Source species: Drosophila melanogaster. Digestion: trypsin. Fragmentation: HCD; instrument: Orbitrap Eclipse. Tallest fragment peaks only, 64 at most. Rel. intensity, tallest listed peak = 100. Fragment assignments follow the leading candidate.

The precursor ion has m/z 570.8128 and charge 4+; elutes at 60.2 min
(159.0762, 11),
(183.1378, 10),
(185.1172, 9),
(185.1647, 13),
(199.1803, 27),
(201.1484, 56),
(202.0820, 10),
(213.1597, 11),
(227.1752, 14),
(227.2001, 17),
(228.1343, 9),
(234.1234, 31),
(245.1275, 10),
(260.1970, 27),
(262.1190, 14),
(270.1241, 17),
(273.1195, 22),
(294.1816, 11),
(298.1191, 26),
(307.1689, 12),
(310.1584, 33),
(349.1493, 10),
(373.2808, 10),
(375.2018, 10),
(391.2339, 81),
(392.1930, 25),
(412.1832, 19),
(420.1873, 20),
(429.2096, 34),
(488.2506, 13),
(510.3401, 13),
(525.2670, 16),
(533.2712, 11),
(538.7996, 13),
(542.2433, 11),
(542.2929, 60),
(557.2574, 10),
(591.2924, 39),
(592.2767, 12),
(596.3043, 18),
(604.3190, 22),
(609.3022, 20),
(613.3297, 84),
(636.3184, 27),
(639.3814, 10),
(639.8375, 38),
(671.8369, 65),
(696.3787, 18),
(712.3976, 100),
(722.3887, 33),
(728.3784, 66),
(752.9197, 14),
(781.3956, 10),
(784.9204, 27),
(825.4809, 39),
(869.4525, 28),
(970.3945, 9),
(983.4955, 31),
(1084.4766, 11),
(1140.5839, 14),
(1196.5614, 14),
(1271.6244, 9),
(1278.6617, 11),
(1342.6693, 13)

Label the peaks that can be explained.
y2 +LK 260.1970; y3 +I 373.2808; y4 +H 510.3401; y5 +E 639.3814; y7 +K(bio)M(ox) 1140.5839; y8 +M 1271.6244; y8 2+ 636.3184; y9 +A 1342.6693; y9 2+ 671.8369; y10 2+ +I 728.3784; y11 2+ +L 784.9204; b4 429.2096; b5 +L 542.2929; b6 +A 613.3297; b6 2+ 307.1689; b7 +V 712.3976; b8 +L 825.4809; y8-CH4SO 2+ 604.3190; y9-CH4SO 1278.6617; y9-CH4SO 2+ 639.8375; y10-CH4SO 2+ 696.3787; y11-CH4SO 2+ 752.9197; b4-NH3 412.1832; b5-NH3 525.2670; b6-NH3 596.3043; internal VL-CO 185.1647; internal LI-CO 199.1803; internal VL 213.1597; internal LI 227.1752; internal NL 228.1343; internal AMK(bio) 557.2574

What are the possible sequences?
  KGENLAVLIAMK(bio)M(ox)EHILK [0.85]

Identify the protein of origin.
GM14617p (Mccc1, Q9V9T5), residues 647 to 664.

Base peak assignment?
The peak at m/z 712.3976 is b7: the first 7 residues (KGENLAV), charge 1+.

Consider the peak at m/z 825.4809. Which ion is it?
m/z 825.4809 is labelled b8, which refers to the first 8 residues (KGENLAVL), charge 1+.